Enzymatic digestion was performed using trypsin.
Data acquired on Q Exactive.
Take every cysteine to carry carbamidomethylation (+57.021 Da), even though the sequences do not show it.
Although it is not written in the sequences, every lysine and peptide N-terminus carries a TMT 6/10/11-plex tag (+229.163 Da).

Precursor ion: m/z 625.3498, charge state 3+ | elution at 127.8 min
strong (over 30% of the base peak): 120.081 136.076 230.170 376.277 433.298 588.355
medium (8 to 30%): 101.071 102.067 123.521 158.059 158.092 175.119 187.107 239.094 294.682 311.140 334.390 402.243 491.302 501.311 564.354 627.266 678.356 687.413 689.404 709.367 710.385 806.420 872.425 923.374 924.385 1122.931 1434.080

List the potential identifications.
1. YAASSYLSLTPDK	probable

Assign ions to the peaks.
| m/z | ion |
|---|---|
| 136.076 | imm. Y |
| 230.170 | whole tag |
| 294.682 | y(3)^2 |
| 376.277 | y(1) |
| 491.302 | y(2) |
| 588.355 | y(3) |
| 689.404 | y(4) |
| 709.367 | b(5) |
| 872.425 | b(6) |